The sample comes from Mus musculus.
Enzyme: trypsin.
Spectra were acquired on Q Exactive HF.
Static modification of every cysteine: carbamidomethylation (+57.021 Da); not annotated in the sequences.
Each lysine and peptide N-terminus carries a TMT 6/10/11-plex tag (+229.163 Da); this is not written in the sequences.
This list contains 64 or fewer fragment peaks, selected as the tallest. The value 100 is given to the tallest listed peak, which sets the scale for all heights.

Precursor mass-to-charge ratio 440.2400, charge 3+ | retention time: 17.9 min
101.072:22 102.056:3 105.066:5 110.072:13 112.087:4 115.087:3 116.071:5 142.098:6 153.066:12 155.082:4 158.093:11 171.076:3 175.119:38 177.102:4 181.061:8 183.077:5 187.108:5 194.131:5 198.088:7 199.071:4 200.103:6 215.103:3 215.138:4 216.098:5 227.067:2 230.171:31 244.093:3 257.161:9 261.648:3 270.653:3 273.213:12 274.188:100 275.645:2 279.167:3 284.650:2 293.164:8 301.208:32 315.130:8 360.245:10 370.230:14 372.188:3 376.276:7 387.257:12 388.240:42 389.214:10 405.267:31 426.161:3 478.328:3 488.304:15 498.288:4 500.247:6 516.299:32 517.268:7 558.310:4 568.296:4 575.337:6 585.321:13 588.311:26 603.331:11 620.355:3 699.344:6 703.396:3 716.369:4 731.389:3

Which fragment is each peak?
* 175.119 = y1
* 274.188 = y2
* 389.214 = y3
* 588.311 = y5
* 716.369 = y6
* 301.208 = b1
* 388.240 = b2
* 516.299 = b3
* 603.331 = b4
* 731.389 = b5
* 158.093 = y1-NH3
* 257.161 = y2-NH3
* 372.188 = y3-NH3
* 500.247 = y4-NH3
* 699.344 = y6-NH3
* 370.230 = b2-H2O
* 498.288 = b3-H2O
* 585.321 = b4-H2O
* 273.213 = a1
* 360.245 = a2
* 488.304 = a3
* 575.337 = a4
* 703.396 = a5
* 187.108 = DV-CO internal
* 198.088 = SQ-H2O internal
* 200.103 = QA internal
* 215.103 = DV internal
* 216.098 = SQ internal
* 244.093 = QD internal
* 315.130 = AQD internal
* 101.072 = Q immonium
* 112.087 = R-NH3 immonium
* 230.171 = tag ion

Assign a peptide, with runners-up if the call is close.
1. ASQSQAQDVR [fairly high]

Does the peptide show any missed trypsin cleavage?
There are none.

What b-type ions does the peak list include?
b1, b2, b3, b4 and b5.

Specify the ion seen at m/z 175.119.
For m/z 175.119, the assignment is y1: the last residue (R), charge 1+.